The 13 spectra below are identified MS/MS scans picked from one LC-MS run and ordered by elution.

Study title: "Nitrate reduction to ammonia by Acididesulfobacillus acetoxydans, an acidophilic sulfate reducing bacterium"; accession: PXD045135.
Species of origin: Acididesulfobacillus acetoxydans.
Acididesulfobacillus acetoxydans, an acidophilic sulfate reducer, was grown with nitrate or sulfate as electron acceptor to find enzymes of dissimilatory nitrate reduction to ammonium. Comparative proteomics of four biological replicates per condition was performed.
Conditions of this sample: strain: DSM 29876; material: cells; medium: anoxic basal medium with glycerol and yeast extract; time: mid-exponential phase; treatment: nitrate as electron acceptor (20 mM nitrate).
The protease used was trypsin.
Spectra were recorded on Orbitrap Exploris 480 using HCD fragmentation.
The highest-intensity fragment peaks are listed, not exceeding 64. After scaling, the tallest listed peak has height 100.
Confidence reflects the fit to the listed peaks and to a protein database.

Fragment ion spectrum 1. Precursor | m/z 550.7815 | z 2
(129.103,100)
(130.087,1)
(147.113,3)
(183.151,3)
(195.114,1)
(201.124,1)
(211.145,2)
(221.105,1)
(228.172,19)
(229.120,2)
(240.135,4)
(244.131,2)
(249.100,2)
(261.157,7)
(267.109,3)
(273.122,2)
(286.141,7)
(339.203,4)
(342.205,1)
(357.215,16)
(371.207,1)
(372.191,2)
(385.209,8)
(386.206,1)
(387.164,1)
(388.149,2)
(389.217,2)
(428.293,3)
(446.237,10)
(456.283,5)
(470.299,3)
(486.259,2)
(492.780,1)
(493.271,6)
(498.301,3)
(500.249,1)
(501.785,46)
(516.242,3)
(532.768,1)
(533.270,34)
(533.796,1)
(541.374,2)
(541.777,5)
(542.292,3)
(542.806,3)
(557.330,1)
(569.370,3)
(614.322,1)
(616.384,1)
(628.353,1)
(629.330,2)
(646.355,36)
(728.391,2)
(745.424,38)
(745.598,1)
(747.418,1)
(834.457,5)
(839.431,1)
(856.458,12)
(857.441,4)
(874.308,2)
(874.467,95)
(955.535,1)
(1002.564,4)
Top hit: EHSMEIARK (0.90)
Chemical formula: C45H77N15O15S | Cleavages seen: 5 of 8
Fragment annotation: y1 at 147.11; y5 at 616.38; y6 at 747.42; y7 at 834.46; y8 2+ at 486.26; b2 at 267.11; y1-H2O at 129.10; y1-NH3 at 130.09; b2-H2O at 249.10; prec-H2O 2+ at 541.78
Probably mixed in: VKEVISGQNK/2 at m/z 551.32, with b2 at 228.17; y2 at 261.16; b3 at 357.22; y3 at 389.22; y4 at 446.24; b4 at 456.28; y5 at 533.27; b5 at 569.37; y6 at 646.36; y7 at 745.42; y8 at 874.47; y9 at 1002.56

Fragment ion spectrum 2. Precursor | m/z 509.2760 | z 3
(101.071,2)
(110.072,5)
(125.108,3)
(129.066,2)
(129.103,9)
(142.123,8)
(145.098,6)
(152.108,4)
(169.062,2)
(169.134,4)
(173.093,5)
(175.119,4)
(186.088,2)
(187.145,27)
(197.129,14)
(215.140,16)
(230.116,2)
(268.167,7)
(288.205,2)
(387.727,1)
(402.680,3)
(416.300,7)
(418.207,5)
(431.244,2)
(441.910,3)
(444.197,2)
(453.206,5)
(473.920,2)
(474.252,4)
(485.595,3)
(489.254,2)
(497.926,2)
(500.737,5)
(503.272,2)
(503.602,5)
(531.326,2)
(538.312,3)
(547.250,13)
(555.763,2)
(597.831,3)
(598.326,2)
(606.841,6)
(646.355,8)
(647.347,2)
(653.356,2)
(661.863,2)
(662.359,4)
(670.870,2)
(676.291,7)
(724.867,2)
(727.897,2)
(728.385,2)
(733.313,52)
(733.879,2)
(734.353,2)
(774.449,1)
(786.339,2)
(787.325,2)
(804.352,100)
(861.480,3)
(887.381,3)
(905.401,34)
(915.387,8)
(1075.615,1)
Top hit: ANQHTLSKDDLRK (0.99)
Chemical formula: C63H108N22O22 | Cleavages seen: 9 of 12
Fragment annotation: y3 at 416.30; y4 at 531.33; y5 at 646.36; y6 at 774.45; y6 2+ at 387.73; y7 at 861.48; y7 2+ at 431.24; y9 at 1075.62; y9 2+ at 538.31; y10 2+ at 606.84; y11 2+ at 670.87; y12 2+ at 727.90; y12 3+ at 485.60; b2 at 186.09; b10 2+ at 555.76; y1-H2O at 129.10; y10-H2O 2+ at 597.83; y10-NH3 2+ at 598.33; y11-H2O 2+ at 661.86; y11-NH3 2+ at 662.36; b2-NH3 at 169.06; b10-NH3 2+ at 547.25; prec-H2O 3+ at 503.27; prec-NH3 3+ at 503.60; immonium Q at 101.07; immonium H at 110.07

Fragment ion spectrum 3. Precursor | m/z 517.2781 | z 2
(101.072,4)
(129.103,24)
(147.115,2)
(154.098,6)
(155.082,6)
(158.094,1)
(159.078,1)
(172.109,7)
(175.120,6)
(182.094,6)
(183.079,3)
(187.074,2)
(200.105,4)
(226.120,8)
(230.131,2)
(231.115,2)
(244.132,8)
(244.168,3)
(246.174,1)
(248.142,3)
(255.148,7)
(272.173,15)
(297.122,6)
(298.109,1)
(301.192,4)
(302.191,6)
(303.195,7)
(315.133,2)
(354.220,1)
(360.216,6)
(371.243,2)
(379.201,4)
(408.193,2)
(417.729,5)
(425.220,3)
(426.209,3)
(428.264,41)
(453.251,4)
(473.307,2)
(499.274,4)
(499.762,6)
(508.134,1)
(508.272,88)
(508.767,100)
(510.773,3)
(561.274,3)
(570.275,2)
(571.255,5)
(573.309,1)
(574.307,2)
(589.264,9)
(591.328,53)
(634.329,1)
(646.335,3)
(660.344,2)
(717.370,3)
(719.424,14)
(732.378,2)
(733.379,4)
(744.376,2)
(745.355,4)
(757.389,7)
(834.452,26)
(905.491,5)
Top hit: QADKYGVPR (0.99)
Chemical formula: C45H72N14O14 | Cleavages seen: 8 of 8
Fragment annotation: y1 at 175.12; y2 at 272.17; y3 at 371.24; y4 at 428.26; y5 at 591.33; y6 at 719.42; y6 2+ at 360.22; y7 at 834.45; y7 2+ at 417.73; y8 at 905.49; y8 2+ at 453.25; b2 at 200.11; b3 at 315.13; y1-NH3 at 158.09; y2-NH3 at 255.15; y5-NH3 at 574.31; b2-H2O at 182.09; b2-NH3 at 183.08; b3-H2O at 297.12; b3-NH3 at 298.11; b4-H2O at 425.22; b5-NH3 at 589.26; b7-H2O at 744.38; b7-NH3 at 745.36; a1 at 101.07; a2 at 172.11; prec-H2O 2+ at 508.27; prec-NH3 2+ at 508.77; internal AD-CO at 159.08; internal AD at 187.07; internal DK at 244.13

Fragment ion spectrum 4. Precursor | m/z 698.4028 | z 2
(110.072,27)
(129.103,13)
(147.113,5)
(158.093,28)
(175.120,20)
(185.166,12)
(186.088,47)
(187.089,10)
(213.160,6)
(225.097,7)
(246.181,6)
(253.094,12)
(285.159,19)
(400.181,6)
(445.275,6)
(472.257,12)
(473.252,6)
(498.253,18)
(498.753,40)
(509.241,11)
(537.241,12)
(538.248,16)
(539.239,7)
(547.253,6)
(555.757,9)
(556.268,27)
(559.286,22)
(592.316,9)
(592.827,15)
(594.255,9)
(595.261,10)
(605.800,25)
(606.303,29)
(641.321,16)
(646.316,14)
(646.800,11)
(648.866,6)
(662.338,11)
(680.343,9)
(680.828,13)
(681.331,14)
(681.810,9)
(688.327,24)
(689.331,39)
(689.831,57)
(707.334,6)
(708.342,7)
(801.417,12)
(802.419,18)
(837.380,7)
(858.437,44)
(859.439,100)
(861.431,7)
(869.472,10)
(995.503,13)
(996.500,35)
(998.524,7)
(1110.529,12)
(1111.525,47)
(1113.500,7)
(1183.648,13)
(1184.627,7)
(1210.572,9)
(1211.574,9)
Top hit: VIGEKGNPGVAGAVK (0.90)
Chemical formula: C61H106N18O19 | Cleavages seen: 6 of 14
Fragment annotation: y1 at 147.11; y2 at 246.18; y5 at 445.28; y10 at 869.47; y13 at 1183.65; y13 2+ at 592.32; y14 2+ at 648.87; b2 at 213.16; y1-H2O at 129.10; a2 at 185.17
Probably mixed in: NAVDHGIESPAER/2 at m/z 697.84, with y1 at 175.12; b2 at 186.09; b4 at 400.18; b5 at 537.24; y5 at 559.29; y6 at 688.33

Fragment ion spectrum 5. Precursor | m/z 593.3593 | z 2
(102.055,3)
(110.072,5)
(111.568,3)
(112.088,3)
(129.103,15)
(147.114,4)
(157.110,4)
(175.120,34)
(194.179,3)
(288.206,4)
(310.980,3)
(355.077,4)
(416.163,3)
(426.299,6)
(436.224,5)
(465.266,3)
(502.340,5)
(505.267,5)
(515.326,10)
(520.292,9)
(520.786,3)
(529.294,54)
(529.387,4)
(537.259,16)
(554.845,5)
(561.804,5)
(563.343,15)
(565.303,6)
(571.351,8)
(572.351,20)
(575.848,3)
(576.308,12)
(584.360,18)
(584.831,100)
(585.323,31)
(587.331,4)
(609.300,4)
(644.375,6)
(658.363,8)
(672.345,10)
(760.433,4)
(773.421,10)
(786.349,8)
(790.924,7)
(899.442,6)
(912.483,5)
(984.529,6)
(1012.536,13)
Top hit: LRREETLIR (0.90)
Chemical formula: C50H92N18O15 | Cleavages seen: 4 of 8
Fragment annotation: y1 at 175.12; y2 at 288.21; y4 at 502.34; y6 at 760.43; b3 at 426.30; y1-H2O at 157.11; prec-H2O 2+ at 584.36; immonium E at 102.06; immonium R-NH3 at 112.09

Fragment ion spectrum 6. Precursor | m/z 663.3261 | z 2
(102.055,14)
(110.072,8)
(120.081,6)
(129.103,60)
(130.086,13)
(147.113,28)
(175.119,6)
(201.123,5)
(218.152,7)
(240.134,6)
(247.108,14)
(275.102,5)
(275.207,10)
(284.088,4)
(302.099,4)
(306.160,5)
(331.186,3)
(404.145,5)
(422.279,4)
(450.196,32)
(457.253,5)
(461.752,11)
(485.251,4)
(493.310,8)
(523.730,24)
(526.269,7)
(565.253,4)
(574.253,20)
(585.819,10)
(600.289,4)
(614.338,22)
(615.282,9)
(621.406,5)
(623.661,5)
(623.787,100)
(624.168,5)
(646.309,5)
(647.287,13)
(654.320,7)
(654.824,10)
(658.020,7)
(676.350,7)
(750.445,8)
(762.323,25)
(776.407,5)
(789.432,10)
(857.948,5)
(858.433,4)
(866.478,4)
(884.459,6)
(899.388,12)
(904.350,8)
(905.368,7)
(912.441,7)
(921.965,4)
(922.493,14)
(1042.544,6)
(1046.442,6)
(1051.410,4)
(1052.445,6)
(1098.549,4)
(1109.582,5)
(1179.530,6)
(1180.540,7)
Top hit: [Gln->pyro-Glu]-QYEGDEKAFKK (0.99)
Chemical formula: C60H88N14O20 | Cleavages seen: 8 of 10
Fragment annotation: y1 at 147.11; y2 at 275.21; y3 at 422.28; y4 at 493.31; y5 at 621.41; y6 at 750.45; y8 at 922.49; y8 2+ at 461.75; y9 2+ at 526.27; b2 at 275.10; b3 at 404.15; b10 at 1179.53; y1-H2O at 129.10; y1-NH3 at 130.09; a2 at 247.11; prec-H2O 2+ at 654.32; internal EGD-H2O at 284.09; internal EGD at 302.10; immonium E at 102.06; immonium F at 120.08; prec-H2O 2+ isotope at 654.82; b10 isotope at 1180.54

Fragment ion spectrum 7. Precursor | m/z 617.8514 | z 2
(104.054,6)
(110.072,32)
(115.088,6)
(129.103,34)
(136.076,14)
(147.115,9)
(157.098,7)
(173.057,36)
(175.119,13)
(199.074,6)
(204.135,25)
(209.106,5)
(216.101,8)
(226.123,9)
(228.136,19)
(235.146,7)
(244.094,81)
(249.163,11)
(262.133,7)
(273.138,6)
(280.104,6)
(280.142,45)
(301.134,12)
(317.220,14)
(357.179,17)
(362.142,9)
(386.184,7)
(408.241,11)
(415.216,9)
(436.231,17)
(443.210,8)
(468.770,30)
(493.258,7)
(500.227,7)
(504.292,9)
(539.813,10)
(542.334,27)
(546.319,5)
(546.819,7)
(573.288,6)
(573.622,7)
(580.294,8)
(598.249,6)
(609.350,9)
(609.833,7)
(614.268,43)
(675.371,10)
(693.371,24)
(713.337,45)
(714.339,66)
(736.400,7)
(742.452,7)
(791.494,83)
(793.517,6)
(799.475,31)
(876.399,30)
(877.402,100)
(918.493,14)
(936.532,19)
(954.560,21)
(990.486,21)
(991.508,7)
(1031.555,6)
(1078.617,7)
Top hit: GVAAHGSLPQLGK (0.99)
Chemical formula: C54H91N17O16 | Cleavages seen: 10 of 12
Fragment annotation: y1 at 147.12; y2 at 204.14; y3 at 317.22; y5 at 542.33; y7 at 742.45; y8 at 799.48; y9 at 936.53; y9 2+ at 468.77; y10 2+ at 504.29; y11 at 1078.62; y11 2+ at 539.81; b2 at 157.10; b3 at 228.14; b5 at 436.23; b6 at 493.26; b7 at 580.29; b8 at 693.37; b10 at 918.49; b11 at 1031.56; b8-H2O at 675.37; a2 at 129.10; a5 at 408.24; prec-NH3 2+ at 609.35; internal AAH at 280.14; immonium H at 110.07

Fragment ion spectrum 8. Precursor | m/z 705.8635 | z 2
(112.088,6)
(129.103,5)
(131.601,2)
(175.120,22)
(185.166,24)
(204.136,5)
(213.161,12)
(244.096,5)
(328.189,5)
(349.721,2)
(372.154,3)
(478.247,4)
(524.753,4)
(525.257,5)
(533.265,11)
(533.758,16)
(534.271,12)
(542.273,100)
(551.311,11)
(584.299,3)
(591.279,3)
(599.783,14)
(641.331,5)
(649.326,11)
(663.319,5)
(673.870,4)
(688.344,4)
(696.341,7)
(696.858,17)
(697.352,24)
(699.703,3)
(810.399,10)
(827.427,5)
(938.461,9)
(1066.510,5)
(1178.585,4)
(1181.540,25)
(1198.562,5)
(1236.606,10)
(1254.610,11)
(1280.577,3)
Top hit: IVDQQFEYGRR (0.99)
Chemical formula: C62H95N19O19 | Cleavages seen: 7 of 10
Fragment annotation: y1 at 175.12; y4 at 551.31; y6 at 827.43; y7 2+ at 478.25; y8 2+ at 542.27; y9 at 1198.56; y9 2+ at 599.78; y10 2+ at 649.33; b2 at 213.16; b3 at 328.19; b5 at 584.30; b10 at 1236.61; y4-NH3 at 534.27; y5-NH3 at 663.32; y6-NH3 at 810.40; y7-NH3 at 938.46; y8-NH3 at 1066.51; y8-H2O 2+ at 533.27; y8-NH3 2+ at 533.76; y9-NH3 at 1181.54; y9-NH3 2+ at 591.28; y10-NH3 at 1280.58; a2 at 185.17; prec-H2O 2+ at 696.86; prec-NH3 2+ at 697.35; internal DQ at 244.10; internal DQQ at 372.15; immonium R-NH3 at 112.09

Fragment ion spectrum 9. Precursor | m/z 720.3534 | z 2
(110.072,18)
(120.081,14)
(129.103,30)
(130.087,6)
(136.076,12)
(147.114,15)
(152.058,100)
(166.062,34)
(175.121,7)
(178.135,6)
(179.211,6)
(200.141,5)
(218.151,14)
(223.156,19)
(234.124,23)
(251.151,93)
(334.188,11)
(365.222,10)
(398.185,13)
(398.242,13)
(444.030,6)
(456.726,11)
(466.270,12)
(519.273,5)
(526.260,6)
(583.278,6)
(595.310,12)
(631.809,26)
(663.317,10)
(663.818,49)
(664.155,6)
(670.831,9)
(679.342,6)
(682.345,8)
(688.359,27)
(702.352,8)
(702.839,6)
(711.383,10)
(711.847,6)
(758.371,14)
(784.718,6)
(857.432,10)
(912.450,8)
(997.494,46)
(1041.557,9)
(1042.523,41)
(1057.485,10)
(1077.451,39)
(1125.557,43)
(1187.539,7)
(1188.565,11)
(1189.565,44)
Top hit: LHM[Oxidation]GQVYETFAK (0.99)
Chemical formula: C65H98N16O19S | Cleavages seen: 10 of 11
Fragment annotation: y1 at 147.11; y2 at 218.15; y3 at 365.22; y4 at 466.27; y5 at 595.31; y6 at 758.37; y7 at 857.43; y9 at 1042.52; y10 at 1189.57; y11 2+ at 663.82; b2 at 251.15; b3 at 398.19; b5 at 583.28; b6 at 682.35; y1-H2O at 129.10; y1-NH3 at 130.09; y2-H2O at 200.14; b3-CH4SO at 334.19; b5-CH4SO at 519.27; b9-H2O at 1057.49; a2 at 223.16; prec-CH4SO 2+ at 688.36; prec-NH3 2+ at 711.85; immonium H at 110.07; immonium F at 120.08; immonium Y at 136.08

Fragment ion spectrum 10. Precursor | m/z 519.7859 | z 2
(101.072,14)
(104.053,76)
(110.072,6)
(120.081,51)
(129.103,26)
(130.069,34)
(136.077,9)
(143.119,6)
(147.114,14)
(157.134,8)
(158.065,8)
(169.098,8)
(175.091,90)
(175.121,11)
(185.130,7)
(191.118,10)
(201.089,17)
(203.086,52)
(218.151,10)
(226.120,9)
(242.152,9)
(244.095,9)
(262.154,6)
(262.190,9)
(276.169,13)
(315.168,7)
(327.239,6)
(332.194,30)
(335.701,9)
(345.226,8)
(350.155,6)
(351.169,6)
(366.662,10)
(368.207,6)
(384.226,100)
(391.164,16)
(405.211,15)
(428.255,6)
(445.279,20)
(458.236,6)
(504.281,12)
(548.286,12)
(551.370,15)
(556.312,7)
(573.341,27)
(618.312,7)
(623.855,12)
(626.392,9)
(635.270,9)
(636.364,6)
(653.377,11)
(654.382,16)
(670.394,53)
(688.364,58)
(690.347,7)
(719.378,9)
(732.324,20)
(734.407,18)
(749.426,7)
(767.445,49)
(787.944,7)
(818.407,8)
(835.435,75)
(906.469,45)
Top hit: EAAPPLDGLR (0.99)
Chemical formula: C45H75N13O15 | Cleavages seen: 6 of 9
Fragment annotation: y1 at 175.12; y3 at 345.23; y5 at 573.34; y6 at 670.39; y6 2+ at 335.70; y7 at 767.45; y7 2+ at 384.23; b2 at 201.09; y5-NH3 at 556.31; b4-H2O at 351.17
Probably mixed in: MAFDQINAK/2 at m/z 519.26, with y1 at 147.11; b2 at 203.09; y2 at 218.15; y3 at 332.19; b3 at 350.16; y4 at 445.28; y6 at 688.36; y7 at 835.44; y8 at 906.47

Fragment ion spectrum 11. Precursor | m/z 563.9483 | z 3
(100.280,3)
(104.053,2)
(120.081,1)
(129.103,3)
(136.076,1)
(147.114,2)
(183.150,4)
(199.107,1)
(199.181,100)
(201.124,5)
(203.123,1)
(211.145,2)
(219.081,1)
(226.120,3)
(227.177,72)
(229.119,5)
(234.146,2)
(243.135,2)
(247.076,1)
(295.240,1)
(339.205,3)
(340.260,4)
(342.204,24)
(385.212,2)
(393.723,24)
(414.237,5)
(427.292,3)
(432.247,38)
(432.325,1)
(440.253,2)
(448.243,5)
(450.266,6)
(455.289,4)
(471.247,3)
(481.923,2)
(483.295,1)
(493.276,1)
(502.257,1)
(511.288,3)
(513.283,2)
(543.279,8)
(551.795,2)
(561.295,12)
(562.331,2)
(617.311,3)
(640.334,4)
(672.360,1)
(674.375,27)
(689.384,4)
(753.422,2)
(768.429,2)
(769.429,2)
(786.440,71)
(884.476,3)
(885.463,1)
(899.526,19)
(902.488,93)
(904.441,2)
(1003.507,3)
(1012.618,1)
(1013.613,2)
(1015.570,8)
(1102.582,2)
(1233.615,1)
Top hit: MDPIMVVDDEEKIR (0.90)
Chemical formula: C71H120N18O25S2 | Cleavages seen: 6 of 13
Fragment annotation: y5 at 674.38; y7 at 904.44; y8 at 1003.51; y8 2+ at 502.26; y9 at 1102.58; y9 2+ at 551.80; y10 at 1233.62; y10 2+ at 617.31; y12 3+ at 481.92; b2 at 247.08; y9-NH3 2+ at 543.28; a2 at 219.08; immonium M at 104.05
Probably mixed in: LIDILEPTSK/2 at m/z 564.83, with y1 at 147.11; b2 at 227.18; y2 at 234.15; b3 at 342.20; y4 at 432.25; b4 at 455.29; y8 at 902.49; y9 at 1015.57

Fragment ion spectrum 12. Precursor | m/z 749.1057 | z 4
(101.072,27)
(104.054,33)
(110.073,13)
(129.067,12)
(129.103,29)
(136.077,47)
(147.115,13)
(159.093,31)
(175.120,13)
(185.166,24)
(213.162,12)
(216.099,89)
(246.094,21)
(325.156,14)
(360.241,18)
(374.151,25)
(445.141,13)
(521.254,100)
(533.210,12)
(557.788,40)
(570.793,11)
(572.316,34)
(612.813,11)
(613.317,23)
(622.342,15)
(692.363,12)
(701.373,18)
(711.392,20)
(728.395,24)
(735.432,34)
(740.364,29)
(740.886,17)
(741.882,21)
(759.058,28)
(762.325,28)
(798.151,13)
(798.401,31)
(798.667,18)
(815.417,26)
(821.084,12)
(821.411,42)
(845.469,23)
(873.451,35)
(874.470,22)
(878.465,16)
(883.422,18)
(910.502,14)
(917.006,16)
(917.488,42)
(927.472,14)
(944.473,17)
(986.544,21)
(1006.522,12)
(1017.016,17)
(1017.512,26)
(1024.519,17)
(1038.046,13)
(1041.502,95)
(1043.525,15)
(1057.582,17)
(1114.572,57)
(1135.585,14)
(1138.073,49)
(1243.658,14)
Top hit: TNMDAWGGSALTDKYLEVPENEPDKGR (0.90)
Chemical formula: C128H197N35O46S | Cleavages seen: 11 of 26
Fragment annotation: y1 at 175.12; y3 at 360.24; y4 3+ at 159.09; y5 at 572.32; y6 at 701.37; y7 at 815.42; y9 at 1041.50; y9 2+ at 521.25; y10 2+ at 570.79; y21 2+ at 1138.07; y21 3+ at 759.06; y22 3+ at 821.08; b2 at 216.10; b5 at 533.21; b4-NH3 at 445.14; immonium M at 104.05; immonium Y at 136.08

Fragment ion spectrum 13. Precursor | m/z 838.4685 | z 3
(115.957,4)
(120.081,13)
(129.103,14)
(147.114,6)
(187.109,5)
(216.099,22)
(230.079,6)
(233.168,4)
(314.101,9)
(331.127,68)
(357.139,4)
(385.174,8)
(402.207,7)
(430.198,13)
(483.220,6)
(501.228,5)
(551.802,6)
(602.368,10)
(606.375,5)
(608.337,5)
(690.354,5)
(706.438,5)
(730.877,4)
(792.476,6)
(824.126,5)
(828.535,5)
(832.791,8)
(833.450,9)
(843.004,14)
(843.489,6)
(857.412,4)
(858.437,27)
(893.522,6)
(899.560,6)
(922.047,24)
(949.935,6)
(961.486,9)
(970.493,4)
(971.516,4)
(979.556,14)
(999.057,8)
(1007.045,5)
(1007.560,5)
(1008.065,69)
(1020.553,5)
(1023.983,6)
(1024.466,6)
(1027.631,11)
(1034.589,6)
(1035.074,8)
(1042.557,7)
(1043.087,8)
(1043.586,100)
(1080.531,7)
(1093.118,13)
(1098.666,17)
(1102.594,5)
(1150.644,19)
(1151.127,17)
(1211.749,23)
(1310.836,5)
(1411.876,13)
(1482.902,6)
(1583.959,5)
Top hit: SLAGQKVVGFDLVEVLPALDASER (0.90)
Chemical formula: C112H185N29O36 | Cleavages seen: 6 of 23
Fragment annotation: y6 at 690.35; y8 at 858.44; y9 at 971.52; y20 2+ at 1093.12; b11 at 1102.59; b11 2+ at 551.80; b12 2+ at 608.34; y19-NH3 2+ at 1020.55; prec-NH3 3+ at 832.79; immonium F at 120.08
Probably mixed in: TNDVAGDGTTTATVLAQAIIREGLK/3 at m/z 839.12, with y1 at 147.11; b2 at 216.10; b3 at 331.13; b4 at 430.20; y5 at 602.37; y7 at 828.54; y9 at 1027.63; y10 at 1098.67; y11 at 1211.75; y13 at 1411.88; y14 at 1482.90; y15 at 1583.96